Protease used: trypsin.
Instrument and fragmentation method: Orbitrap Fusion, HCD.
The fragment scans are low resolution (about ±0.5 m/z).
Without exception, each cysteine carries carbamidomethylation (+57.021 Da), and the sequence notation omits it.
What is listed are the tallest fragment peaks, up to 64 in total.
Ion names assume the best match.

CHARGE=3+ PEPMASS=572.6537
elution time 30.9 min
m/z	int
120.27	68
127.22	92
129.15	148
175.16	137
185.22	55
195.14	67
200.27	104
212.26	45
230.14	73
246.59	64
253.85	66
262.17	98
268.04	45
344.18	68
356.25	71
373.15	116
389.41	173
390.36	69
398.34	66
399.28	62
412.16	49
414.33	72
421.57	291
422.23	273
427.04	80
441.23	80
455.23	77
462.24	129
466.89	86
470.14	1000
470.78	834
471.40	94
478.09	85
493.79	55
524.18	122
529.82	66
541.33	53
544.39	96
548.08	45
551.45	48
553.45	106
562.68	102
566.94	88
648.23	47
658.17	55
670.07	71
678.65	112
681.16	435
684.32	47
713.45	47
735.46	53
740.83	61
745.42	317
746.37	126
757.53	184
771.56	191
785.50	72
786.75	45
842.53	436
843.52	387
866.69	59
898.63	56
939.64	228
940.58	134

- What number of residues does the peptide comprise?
  Its length is 16 residues.

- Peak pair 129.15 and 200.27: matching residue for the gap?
  The spacing comes out at 71.12. That corresponds to alanine (A), residue mass 71.04.

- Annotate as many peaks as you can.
  129.15 b(2); 175.16 y(1); 200.27 b(3); 356.25 b(4); 389.41 b(8)^2; 470.14 y(8)^2; 529.82 b(11)^2; 544.39 y(4)-NH3; 566.94 parent-H2O^3; 678.65 b(14)^2; 681.16 y(12)^2; 745.42 y(6); 746.37 y(6) isotope; 771.56 b(15)^2; 842.53 y(7); 939.64 y(8); 940.58 y(8) isotope

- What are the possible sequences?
  AGARPAPRPPSPTVWR 99%

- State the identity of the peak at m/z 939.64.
  Ion: y(8). m/z: 939.64. Corresponds to the last 8 residues (PPSPTVWR), charge 1+.